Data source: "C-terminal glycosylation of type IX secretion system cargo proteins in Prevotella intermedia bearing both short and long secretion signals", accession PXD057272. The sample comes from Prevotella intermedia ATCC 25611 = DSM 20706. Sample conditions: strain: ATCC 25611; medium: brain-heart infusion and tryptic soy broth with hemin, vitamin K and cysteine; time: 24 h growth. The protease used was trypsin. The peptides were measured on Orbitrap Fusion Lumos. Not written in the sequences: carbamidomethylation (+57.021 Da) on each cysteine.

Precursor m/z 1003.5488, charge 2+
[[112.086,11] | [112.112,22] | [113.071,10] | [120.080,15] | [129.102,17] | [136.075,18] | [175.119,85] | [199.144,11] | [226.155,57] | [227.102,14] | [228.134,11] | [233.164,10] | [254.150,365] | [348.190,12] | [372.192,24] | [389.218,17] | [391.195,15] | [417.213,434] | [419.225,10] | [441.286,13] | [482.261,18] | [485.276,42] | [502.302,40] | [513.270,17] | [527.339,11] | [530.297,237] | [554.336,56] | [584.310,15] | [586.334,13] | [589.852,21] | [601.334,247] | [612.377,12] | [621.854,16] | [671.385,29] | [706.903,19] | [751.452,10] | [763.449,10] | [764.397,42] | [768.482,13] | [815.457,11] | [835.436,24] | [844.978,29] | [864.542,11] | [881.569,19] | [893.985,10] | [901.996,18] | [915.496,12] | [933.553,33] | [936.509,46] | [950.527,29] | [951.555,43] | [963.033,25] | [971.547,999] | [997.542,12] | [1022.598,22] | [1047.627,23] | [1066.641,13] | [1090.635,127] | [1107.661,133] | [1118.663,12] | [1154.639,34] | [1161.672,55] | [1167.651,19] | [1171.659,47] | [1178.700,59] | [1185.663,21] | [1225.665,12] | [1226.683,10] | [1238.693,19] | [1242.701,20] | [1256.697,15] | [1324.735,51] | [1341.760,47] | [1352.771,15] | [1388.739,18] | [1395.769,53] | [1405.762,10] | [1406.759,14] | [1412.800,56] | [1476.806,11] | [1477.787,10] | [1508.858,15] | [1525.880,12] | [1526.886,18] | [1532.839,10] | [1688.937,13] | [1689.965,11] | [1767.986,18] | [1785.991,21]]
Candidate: [Delta:H(2)C(2)]-INYLAYAPEIAAVM[Oxidation]LRR (prob. 0.40); else none of these (prob. 0.60)
Observed mass: 2005.083 Da
Peak assignments:
imm(R-NH3) 112.086
a1 112.112
imm(Y) 136.075
y1 175.119
a2 226.155
internal PE 227.102
b2 254.150
internal YLA 348.190
a3 389.218
internal NYL 391.195
b3 417.213
internal PEIAA 482.261
a4 502.302
b4-NH3 513.270
y4-CH4SO 527.339
b4 530.297
y10-CH4SO++ 554.336
b5-NH3 584.310
y10++ 586.334
y11-CH4SO++ 589.852
b5 601.334
y11++ 621.854
b6 764.397
y7-CH4SO 768.482
y7-NH3 815.457
b7 835.436
y8-CH4SO 881.569
prec-CH4SO++ 971.547
y10-CH4SO 1107.661
y10-NH3 1154.639
y10 1171.659
y11-CH4SO 1178.700
y11-NH3 1225.665
y11 1242.701
y12-CH4SO 1341.760
y12-NH3 1388.739
y12 1405.762
y12 isotope 1406.759
y13-CH4SO 1412.800
y13 1476.806
y14-CH4SO 1525.880
y14-CH4SO isotope 1526.886
b16-CH4SO 1767.986